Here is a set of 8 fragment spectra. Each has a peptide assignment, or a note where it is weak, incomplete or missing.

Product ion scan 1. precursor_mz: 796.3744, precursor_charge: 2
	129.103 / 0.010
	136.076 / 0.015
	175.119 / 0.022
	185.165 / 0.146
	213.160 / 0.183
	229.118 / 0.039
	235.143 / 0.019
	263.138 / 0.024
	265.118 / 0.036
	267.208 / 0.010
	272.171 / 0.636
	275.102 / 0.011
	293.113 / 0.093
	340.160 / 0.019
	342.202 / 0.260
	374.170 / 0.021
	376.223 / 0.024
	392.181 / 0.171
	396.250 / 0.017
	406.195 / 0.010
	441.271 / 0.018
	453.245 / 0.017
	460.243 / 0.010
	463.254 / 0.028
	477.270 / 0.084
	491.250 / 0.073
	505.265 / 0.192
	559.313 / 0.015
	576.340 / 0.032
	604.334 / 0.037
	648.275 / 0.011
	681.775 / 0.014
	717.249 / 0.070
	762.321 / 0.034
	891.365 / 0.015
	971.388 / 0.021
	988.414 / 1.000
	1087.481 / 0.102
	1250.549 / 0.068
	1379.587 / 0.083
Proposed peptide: IVEYVPENSC(+71.04)DPR
How sure: 0.70
Other candidates: something unlisted - 0.30
Assignments: Imm-Y (136.076) | y1 (175.119) | a2 (185.165) | b2 (213.160) | int(VE) (229.118) | int(YV-CO) (235.143) | int(YV) (263.138) | int(EY-CO) (265.118) | y2 (272.171) | int(EY-H2O) (275.102) | int(EY) (293.113) | b3 (342.202) | int(VEY-H2O) (374.170) | int(VEY) (392.181) | a4 (477.270) | int(VEYV) (491.250) | b4 (505.265) | a5 (576.340) | b5 (604.334) | y5 (648.275) | int(PENSC(+71.04)D) (717.249) | y6 (762.321) | y7 (891.365) | y8-NH3 (971.388) | y8 (988.414) | y9 (1087.481) | y10 (1250.549) | y11 (1379.587)

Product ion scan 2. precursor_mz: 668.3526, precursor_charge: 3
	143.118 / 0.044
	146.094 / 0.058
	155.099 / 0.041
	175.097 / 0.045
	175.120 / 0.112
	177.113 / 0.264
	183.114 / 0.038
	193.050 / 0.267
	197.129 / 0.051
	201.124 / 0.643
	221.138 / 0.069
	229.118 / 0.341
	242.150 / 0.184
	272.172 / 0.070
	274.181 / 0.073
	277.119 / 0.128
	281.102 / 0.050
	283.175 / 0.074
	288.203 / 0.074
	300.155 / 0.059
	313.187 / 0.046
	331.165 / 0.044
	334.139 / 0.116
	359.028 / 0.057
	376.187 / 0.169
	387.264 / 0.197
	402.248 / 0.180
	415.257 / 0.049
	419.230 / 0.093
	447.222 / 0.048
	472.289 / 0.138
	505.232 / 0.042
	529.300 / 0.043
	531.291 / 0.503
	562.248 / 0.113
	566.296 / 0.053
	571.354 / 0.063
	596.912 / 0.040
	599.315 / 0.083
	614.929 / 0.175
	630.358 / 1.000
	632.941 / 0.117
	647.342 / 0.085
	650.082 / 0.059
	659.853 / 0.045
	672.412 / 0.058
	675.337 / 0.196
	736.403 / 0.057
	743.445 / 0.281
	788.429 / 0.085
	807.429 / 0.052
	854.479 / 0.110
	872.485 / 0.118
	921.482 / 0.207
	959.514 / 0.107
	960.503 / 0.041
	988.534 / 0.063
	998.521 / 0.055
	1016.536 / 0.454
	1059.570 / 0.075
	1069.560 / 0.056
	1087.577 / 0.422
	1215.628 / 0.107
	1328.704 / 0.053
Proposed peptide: DLFEGILQAGST(+27.99)IVENLR
How sure: 0.85
Other candidates: something unlisted - 0.15
Precursor error: -0.6 ppm
Matched intensity: 68%
Backbone bonds with an ion: 16 of 17
Residues whose order the peaks leave open: D1-L2
Assignments: y1 (175.120) | a2 (201.124) | b2 (229.118) | int(LQ) (242.150) | int(FE) (277.119) | y2 (288.203) | int(EGI) (300.155) | int(LQA) (313.187) | int(FEG) (334.139) | b3 (376.187) | y3 (402.248) | int(LFEG) (447.222) | b4 (505.232) | y4 (531.291) | b5 (562.248) | y11-H2O++ (599.315) | y5 (630.358) | a6 (647.342) | b6 (675.337) | y6 (743.445) | b7 (788.429) | y7-H2O (854.479) | y7 (872.485) | y8 (959.514) | y9-H2O (998.521) | y9 (1016.536) | y10-H2O (1069.560) | y10 (1087.577) | y11 (1215.628) | y12 (1328.704)

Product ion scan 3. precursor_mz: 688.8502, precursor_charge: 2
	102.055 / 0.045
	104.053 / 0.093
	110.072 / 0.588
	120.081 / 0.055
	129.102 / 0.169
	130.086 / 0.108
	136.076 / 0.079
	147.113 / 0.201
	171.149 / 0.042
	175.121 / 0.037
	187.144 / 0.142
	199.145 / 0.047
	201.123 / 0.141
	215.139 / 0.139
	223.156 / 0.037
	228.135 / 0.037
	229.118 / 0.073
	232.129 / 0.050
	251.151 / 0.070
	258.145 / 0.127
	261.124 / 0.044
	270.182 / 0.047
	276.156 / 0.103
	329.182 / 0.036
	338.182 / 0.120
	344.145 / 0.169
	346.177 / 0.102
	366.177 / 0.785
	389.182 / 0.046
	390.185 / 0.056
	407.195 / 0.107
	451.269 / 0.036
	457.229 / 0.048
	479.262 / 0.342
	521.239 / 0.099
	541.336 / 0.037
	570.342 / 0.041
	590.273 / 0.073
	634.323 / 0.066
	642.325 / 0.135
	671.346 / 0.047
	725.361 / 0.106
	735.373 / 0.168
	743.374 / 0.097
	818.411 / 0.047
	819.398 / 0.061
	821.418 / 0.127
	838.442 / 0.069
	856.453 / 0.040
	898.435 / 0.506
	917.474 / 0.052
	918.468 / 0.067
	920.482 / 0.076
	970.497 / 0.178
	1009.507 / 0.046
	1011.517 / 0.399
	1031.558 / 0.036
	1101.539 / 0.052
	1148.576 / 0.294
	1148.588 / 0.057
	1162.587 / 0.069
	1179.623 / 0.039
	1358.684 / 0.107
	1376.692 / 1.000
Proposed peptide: (+27.99)-SLHLYTLNMEK
How sure: 0.75
Other candidates: S(+27.99)LHLYTLNMEK - 0.15
The peaks do not settle the modification site.
Assignments (best match): Imm-E (102.055) | Imm-M (104.053) | Imm-H (110.072) | y1-H2O (129.102) | y1-NH3 (130.086) | Imm-Y (136.076) | y1 (147.113) | int(TL-CO) (187.144) | a2 (201.123) | int(TL) (215.139) | int(LH-CO) (223.156) | int(LN) (228.135) | b2 (229.118) | int(LH) (251.151) | y2-H2O (258.145) | y2 (276.156) | int(TLN) (329.182) | a3 (338.182) | b3 (366.177) | y3-H2O (389.182) | y3 (407.195) | a4 (451.269) | b4 (479.262) | y4 (521.239) | y5 (634.323) | b5 (642.325) | b6-H2O (725.361) | y6 (735.373) | b6 (743.374) | b7-H2O (838.442) | b7 (856.453) | y7 (898.435) | b8 (970.497) | y8 (1011.517) | b9 (1101.539) | y9 (1148.576) | prec (1376.692)

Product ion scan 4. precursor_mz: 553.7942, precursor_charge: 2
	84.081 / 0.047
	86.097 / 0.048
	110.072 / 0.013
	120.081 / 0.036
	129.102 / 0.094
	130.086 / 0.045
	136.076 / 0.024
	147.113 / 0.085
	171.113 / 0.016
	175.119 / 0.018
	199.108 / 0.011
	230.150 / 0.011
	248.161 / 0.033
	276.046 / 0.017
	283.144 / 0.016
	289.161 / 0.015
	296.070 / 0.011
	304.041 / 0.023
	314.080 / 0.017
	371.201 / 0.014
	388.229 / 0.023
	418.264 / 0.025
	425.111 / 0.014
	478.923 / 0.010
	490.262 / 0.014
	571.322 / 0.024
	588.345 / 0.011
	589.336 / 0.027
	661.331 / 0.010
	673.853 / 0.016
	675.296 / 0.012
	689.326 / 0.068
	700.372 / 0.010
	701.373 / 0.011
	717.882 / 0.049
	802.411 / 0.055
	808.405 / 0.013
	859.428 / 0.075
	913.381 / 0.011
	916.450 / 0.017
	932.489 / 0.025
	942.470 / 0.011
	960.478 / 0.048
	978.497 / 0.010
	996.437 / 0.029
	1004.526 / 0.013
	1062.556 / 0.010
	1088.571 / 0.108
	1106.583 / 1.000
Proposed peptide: (+27.99)-FVREELGTK
How sure: 0.70
Other candidates: something unlisted - 0.30
Assignments: Imm-K-NH3 (84.081) | Imm-L/I (86.097) | Imm-F (120.081) | y1-H2O (129.102) | y1-NH3 (130.086) | y1 (147.113) | y2-H2O (230.150) | y2 (248.161) | y4 (418.264) | a5 (661.331) | b5 (689.326) | b6 (802.411) | b7 (859.428) | a8 (932.489) | b8-H2O (942.470) | b8 (960.478) | prec (1106.583)

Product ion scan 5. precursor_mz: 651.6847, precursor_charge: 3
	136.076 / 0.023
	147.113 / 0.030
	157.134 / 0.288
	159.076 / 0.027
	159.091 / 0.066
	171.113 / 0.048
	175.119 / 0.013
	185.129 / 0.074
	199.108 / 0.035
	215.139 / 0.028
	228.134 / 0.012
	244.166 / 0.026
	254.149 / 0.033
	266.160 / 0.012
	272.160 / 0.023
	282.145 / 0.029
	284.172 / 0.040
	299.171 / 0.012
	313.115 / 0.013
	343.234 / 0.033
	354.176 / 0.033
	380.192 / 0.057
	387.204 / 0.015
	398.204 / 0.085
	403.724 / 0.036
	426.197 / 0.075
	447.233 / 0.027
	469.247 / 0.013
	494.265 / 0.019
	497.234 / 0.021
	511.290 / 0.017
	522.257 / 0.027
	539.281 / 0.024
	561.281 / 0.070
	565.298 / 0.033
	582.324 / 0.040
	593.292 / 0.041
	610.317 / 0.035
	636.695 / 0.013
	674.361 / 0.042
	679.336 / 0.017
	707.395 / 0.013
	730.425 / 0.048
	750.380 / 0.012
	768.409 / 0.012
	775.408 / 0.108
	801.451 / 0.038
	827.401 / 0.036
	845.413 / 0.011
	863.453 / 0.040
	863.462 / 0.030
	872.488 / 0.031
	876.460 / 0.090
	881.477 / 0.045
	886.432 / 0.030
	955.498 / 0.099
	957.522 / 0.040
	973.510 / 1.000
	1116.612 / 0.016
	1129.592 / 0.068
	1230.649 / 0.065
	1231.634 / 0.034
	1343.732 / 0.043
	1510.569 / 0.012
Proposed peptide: ALND(-18.01)TIITGVPTTINYHK
How sure: 0.75
Other candidates: ALNDT(-18.01)IITGVPTTINYHK - 0.10
The peaks do not settle the modification site.
Assignments (best match): Imm-Y (136.076) | y1 (147.113) | a2 (157.134) | int(TG) (159.076) | int(PT-CO) (171.113) | b2 (185.129) | int(PT) (199.108) | int(TI) (215.139) | int(LN) (228.134) | int(GVP) (254.149) | y2-H2O (266.160) | int(ITG) (272.160) | b3-NH3 (282.145) | y2 (284.172) | b3 (299.171) | int(ND(-18.01)T) (313.115) | int(LND(-18.01)T) (426.197) | y3 (447.233) | b5 (497.234) | y4 (561.281) | y10++ (565.298) | a6 (582.324) | b6-NH3 (593.292) | b6 (610.317) | y5 (674.361) | y6 (775.408) | b9-H2O (863.462) | y7 (876.460) | b9 (881.477) | y8-H2O (955.498) | y8 (973.510) | y10 (1129.592) | y11 (1230.649) | y12 (1343.732)

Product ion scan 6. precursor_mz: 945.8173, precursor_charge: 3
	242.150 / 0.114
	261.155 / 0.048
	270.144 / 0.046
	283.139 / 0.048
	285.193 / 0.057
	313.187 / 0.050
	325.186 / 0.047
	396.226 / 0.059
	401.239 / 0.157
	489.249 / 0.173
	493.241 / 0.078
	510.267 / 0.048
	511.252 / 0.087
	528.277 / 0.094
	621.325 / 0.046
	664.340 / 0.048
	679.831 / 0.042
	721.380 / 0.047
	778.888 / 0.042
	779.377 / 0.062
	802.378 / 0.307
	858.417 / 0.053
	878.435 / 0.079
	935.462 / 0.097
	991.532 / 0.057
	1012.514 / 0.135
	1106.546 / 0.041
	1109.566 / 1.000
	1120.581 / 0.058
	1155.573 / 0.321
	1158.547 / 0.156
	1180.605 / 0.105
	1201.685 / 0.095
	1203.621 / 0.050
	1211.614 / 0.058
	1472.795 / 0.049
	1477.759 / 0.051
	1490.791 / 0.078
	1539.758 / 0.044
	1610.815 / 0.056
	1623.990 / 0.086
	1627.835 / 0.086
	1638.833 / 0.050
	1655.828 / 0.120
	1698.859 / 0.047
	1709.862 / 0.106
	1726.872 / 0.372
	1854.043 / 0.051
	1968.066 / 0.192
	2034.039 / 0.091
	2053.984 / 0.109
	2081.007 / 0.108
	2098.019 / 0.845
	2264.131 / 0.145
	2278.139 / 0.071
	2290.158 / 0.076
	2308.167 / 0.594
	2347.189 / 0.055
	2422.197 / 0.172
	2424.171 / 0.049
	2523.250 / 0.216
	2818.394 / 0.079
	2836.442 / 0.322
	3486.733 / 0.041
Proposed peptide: IGAATNPIPVADISPTVAPPIPSEPMNK plus a potassium ion in place of a proton (+37.956 Da), site not determined
How sure: 0.40
Other candidates: something unlisted - 0.60
Assignments: b3 (242.150) | y2 (261.155) | a4 (285.193) | b4 (313.187) | int(NPI) (325.186) | b5-H2O (396.226) | y4 (489.249) | b6-H2O (510.267) | b6-NH3 (511.252) | b6 (528.277) | int(PPIPSE) (621.325) | b8-NH3 (721.380) | y7 (802.378) | y9 (1012.514) | y10 (1109.566) | b12 (1158.547) | y11 (1180.605) | y23++ (1211.614) | y14 (1477.759) | b16-NH3 (1539.758) | a17 (1627.835) | b17-NH3 (1638.833) | b17 (1655.828) | b18-NH3 (1709.862) | b18 (1726.872) | b21 (2034.039) | y20-NH3 (2081.007) | y20 (2098.019) | y22-H2O (2290.158) | y22 (2308.167) | b24 (2347.189) | y23 (2422.197) | y24 (2523.250)

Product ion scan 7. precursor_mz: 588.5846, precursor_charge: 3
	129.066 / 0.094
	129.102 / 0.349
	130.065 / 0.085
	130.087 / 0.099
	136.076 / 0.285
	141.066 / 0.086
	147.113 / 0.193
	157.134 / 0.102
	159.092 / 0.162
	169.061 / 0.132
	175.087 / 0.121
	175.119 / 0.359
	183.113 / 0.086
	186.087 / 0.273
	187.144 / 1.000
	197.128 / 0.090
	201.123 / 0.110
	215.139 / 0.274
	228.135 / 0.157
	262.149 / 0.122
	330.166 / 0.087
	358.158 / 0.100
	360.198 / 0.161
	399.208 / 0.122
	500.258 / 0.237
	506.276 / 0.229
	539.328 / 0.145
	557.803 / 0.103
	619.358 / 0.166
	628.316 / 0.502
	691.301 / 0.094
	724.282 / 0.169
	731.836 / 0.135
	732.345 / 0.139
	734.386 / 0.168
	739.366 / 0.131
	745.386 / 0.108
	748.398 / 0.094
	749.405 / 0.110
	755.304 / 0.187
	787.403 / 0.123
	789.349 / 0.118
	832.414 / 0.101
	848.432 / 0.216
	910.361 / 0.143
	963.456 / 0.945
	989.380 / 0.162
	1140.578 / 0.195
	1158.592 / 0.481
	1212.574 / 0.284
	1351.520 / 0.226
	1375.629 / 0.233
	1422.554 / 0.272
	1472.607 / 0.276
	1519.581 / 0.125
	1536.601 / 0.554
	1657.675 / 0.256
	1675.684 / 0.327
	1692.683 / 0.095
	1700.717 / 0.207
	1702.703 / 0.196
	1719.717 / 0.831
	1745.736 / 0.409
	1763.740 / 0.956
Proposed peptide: AGVNASSDWVM(+15.99)ESMNK with a sodium ion in place of a proton (+21.982 Da) (unlocalised)
How sure: 0.65
Other candidates: AGVNASSDWVMESM(+15.99)NK with a sodium ion in place of a proton (+21.982 Da); the site is not settled - 0.20
The peaks do not settle the modification site.
Assignments (best match): b2 (129.066) | y1-H2O (129.102) | y1-NH3 (130.087) | y1 (147.113) | Imm-W (159.092) | b3 (228.135) | y6-CH4SO (691.301) | b8 (724.282) | y6 (755.304) | b9 (910.361) | y11 (1351.520) | y12 (1422.554) | y13-CH4SO (1472.607) | y13-NH3 (1519.581) | y13 (1536.601) | y15-NH3 (1675.684) | y15 (1692.683)

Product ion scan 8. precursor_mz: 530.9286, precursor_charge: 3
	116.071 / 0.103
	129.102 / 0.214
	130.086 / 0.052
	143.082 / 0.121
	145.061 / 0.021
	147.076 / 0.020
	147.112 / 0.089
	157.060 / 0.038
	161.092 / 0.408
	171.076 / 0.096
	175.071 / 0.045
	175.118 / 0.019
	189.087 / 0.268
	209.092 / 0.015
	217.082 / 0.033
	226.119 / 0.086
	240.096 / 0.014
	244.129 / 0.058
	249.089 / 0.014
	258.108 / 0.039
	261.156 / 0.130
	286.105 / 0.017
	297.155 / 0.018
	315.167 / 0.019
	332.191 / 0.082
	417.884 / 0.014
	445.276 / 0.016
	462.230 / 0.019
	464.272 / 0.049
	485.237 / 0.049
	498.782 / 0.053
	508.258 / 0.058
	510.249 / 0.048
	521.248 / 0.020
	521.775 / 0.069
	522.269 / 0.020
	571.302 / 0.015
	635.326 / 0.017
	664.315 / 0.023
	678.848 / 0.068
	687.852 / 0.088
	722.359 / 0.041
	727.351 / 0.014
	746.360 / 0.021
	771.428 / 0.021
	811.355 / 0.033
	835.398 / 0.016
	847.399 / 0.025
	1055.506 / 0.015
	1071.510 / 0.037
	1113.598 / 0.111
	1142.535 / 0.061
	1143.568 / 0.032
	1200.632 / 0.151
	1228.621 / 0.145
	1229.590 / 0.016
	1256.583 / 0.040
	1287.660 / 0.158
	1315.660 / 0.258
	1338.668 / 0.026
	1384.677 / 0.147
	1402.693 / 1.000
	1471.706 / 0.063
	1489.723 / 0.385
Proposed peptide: (+27.99)-TSSSSADRPQTLANK
How sure: 0.30
Other candidates: TS(+27.99)SSSADRPQTLANK - 0.15; TSSS(+27.99)SADRPQTLANK - 0.15; TSS(+27.99)SSADRPQTLANK - 0.10; something unlisted - 0.30
The peaks do not settle the modification site.
Assignments (best match): y1-H2O (129.102) | y1-NH3 (130.086) | y1 (147.112) | a2 (189.087) | b2 (217.082) | y2-NH3 (244.129) | y2 (261.156) | b3-H2O (286.105) | y3-NH3 (315.167) | y3 (332.191) | y4 (445.276) | y8++ (464.272) | y12-H2O++ (635.326) | y13-H2O++ (678.848) | y13++ (687.852) | y14-H2O++ (722.359) | y7 (771.428) | y10 (1113.598) | y11 (1200.632) | y12 (1287.660)

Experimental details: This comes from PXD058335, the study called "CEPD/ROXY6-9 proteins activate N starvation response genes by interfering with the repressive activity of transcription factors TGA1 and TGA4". Sample from Arabidopsis thaliana. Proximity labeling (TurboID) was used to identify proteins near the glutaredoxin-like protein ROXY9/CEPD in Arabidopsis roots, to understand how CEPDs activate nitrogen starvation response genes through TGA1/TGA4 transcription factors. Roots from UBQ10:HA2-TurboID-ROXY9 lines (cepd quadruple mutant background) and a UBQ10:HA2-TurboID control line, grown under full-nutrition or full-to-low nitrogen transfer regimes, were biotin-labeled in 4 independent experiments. The peptides result from digestion with trypsin. Mass spectrometer used: Q Exactive HF. Multiply charged fragments may be listed at their singly charged m/z, since the data were charge-deconvoluted.